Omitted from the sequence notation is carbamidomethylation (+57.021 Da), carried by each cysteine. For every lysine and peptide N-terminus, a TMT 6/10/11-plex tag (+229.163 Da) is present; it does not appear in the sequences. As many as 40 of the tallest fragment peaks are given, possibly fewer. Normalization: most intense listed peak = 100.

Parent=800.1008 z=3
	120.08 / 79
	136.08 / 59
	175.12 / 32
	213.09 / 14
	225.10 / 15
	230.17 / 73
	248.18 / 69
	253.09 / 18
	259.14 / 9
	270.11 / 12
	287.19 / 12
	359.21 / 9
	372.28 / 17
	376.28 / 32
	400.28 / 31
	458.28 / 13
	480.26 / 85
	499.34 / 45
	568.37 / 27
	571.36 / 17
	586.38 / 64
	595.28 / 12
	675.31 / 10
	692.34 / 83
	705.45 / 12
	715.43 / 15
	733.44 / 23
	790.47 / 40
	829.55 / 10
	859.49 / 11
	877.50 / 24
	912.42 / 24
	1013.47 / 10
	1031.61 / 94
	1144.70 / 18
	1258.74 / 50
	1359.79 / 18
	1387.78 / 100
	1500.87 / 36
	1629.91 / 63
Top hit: KLESDINELEIALDHSN
Estimated probability: 0.55
Not ruled out: none close
Neutral mass: 2397.281 Da
Peak assignments: 829.55 b3, 1031.61 b5, 1144.70 b6, 1258.74 b7, 1387.78 b8, 1500.87 b9, 1629.91 b10, 1359.79 a8, 230.17 tag ion

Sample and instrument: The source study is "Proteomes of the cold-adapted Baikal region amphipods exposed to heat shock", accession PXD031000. Experimental condition: organism: Gammarus lacustris; material: whole body; mixed conditions: heat shock (24.6 °C, 24 h), control 6 °C before and after exposition, pooled reference. Enzyme: trypsin. Instrument used: Q Exactive. These are deconvoluted peaks, so an ion of higher charge, the precursor included, can appear at its 1+ m/z.